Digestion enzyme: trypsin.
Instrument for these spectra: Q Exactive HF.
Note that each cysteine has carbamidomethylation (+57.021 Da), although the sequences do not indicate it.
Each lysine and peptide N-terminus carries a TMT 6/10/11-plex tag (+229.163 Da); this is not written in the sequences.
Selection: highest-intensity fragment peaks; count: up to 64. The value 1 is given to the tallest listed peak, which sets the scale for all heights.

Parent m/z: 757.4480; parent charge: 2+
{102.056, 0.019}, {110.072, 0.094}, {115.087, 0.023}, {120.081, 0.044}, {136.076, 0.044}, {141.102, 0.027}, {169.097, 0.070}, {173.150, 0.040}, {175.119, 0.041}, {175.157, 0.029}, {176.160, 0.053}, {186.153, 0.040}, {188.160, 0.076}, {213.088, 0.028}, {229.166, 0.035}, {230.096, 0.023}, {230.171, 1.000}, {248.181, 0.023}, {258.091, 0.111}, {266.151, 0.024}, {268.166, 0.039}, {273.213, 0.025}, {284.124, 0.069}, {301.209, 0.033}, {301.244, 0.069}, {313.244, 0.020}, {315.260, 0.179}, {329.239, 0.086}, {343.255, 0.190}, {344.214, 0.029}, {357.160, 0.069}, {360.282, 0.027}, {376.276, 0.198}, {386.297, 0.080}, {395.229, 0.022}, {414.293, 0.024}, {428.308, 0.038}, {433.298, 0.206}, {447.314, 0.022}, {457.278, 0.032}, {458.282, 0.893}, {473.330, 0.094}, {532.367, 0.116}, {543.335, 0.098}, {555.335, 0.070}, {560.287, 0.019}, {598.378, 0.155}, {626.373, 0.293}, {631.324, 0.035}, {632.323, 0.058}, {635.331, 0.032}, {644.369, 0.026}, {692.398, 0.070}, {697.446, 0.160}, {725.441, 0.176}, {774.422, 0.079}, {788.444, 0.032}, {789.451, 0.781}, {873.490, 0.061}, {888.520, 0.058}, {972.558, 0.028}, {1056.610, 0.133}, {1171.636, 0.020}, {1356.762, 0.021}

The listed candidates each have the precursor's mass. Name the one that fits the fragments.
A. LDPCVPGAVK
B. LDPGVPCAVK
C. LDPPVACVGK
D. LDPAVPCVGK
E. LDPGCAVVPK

The answer is D, LDPAVPCVGK. A count of matched b and y ions gives 6 for A, 6 for B, 9 for C, 14 for D and 7 for E.

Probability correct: 99%
Fragment assignments: internal-PA-CO at 141.102; internal-PA at 169.097; internal-DP at 213.088; internal-PC-CO at 230.096; whole tag at 230.171; internal-PC at 258.091; internal-PAV at 268.166; internal-DPA at 284.124; a_1 at 315.260; b_1 at 343.255; internal-VPC at 357.160; y_1 at 376.276; y_5^2+ at 395.229; y_2 at 433.298; b_2 at 458.282; y_3 at 532.367; b_3 at 555.335; a_4 at 598.378; b_4 at 626.373; y_4 at 692.398; a_5 at 697.446; b_5 at 725.441; y_5 at 789.451; y_6 at 888.520; y_8 at 1056.610; y_9 at 1171.636